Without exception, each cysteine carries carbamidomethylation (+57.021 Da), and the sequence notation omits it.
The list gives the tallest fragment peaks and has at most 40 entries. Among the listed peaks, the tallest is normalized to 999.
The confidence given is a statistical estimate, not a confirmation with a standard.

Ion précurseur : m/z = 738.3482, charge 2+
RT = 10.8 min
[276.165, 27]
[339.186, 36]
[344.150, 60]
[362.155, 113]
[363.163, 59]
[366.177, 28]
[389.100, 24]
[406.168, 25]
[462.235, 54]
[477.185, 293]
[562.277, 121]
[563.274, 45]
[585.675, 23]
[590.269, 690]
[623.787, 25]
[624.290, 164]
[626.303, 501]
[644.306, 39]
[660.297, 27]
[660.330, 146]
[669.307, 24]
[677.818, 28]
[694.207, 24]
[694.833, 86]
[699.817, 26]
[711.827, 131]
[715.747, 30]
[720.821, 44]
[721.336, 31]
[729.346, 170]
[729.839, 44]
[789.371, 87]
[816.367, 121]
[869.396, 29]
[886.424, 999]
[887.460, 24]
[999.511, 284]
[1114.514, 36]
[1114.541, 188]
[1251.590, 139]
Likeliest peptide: SHHDIPEPTGETR
Match probability: 0.99
Theoretical neutral mass: 1474.6801 Da; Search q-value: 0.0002; Measured neutral mass: 1474.682 Da; Peptide ends: one end was not made by the enzyme; Order not shown by the fragments: G10-E11, T12-R13
Peak labels: y2 = 276.17; y4 = 462.24; y5 = 563.27; y6 = 660.33; y7 = 789.37; y8 = 886.42; y9 = 999.51; y10 = 1114.54; y11 = 1251.59; y11 2+ = 626.30; y12 2+ = 694.83; b3 = 362.16; b4 = 477.19; b5 = 590.27; b7 = 816.37; y8-NH3 = 869.40; b3-H2O = 344.15; b6-H2O = 669.31; a5 = 562.28; precursor-H2O 2+ = 729.35; precursor-NH3 2+ = 729.84; HDI internal = 366.18

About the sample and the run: The origin of the sample is Adineta vaga. Recorded for this sample: material: whole animal soluble protein extract. Digestion enzyme: trypsin. Instrument | timsTOF Pro.